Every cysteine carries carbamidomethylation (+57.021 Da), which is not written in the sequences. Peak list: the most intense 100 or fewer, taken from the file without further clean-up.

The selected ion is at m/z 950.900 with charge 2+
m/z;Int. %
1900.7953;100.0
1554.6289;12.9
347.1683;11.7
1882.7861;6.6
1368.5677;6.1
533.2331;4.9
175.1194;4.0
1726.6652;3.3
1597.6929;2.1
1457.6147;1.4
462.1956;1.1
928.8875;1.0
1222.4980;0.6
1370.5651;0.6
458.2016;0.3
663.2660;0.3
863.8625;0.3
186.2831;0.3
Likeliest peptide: SSESGGSATFADRDAN[+0.9840]GDR - 90%
Molecular formula: C73H113N25O35 | Intensity explained: 91% | Protein: Maltoporin (lamB, A0AAW6S836) | Observed mass: 1899.785 Da
Assignments: {"175.1194": "y1", "347.1683": "y3", "462.1956": "y4", "533.2331": "y5", "1597.6929": "y16", "663.2660": "b8", "1368.5677": "b14", "1554.6289": "b16", "1900.7953": "precursor", "458.2016": "internal ADRD"}

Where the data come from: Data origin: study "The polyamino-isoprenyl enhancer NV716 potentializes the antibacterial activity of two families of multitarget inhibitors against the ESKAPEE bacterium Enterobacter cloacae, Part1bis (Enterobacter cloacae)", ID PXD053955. Sample origin: Enterobacter cloacae. Sample conditions: strain: ATCC 23355; material: cell lysate; extract: streptavidin enrichment of click-labelled proteins. The proteins were cleaved with trypsin. The instrument was Q Exactive Plus. Fragment m/z values are singly charged equivalents where a charge could be assigned, and as recorded otherwise.